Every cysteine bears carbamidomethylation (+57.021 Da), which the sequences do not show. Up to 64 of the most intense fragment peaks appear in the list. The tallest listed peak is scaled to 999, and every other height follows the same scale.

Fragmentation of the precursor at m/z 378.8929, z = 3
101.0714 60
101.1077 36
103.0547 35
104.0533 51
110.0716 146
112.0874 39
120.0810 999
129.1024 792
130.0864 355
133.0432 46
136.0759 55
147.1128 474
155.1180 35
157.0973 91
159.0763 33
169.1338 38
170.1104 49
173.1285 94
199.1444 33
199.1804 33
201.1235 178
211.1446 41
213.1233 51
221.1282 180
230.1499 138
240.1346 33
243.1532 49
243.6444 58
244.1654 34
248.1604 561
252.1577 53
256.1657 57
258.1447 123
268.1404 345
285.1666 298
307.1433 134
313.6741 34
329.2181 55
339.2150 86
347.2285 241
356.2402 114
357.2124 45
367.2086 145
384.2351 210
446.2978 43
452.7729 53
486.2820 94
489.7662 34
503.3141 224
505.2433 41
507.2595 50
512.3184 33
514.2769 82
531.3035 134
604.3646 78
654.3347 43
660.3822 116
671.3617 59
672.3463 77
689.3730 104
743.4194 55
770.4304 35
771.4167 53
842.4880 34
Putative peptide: QRVFTGVVTK, 0.99
PTMs: none; Chemical formula: C51H87N15O14; Calculated mass: 1133.6557 Da; Matched intensity: 79%; Bonds covered: 8 of 9; Protein match: Cell division cycle and apoptosis regulator protein 1 (Ccar1, Q8CH18); Position in protein: 144-153
Peak labels: 101.0714 = a1+; 101.1077 = K immonium; 112.0874 = R-NH3 immonium; 120.0810 = F immonium; 129.1024 = y1-H2O+; 130.0864 = y1-NH3+; 147.1128 = y1+; 157.0973 = internal-GV; 159.0763 = internal-TG; 173.1285 = internal-VT-CO; 199.1444 = internal-VV; 201.1235 = internal-VT; 230.1499 = y2-H2O+; 240.1346 = internal-TGV-H2O; 248.1604 = y2+; 256.1657 = internal-GVV; 258.1447 = internal-TGV; 268.1404 = b2-NH3+; 285.1666 = b2+; 329.2181 = y3-H2O+; 347.2285 = y3+; 356.2402 = a3+; 357.2124 = internal-TGVV; 367.2086 = b3-NH3+; 384.2351 = b3+; 446.2978 = y4+; 503.3141 = y5+; 514.2769 = b4-NH3+; 531.3035 = b4+; 604.3646 = y6+; 671.3617 = b6-H2O+; 672.3463 = b6-NH3+; 689.3730 = b6+; 770.4304 = b7-H2O+; 771.4167 = b7-NH3+

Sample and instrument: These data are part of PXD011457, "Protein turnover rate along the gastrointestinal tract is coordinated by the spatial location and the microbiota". Sample species: Mus musculus. Conditions of this sample: fraction: SAX fraction pH 11. Enzyme: trypsin. MS2 fragmentation method: HCD.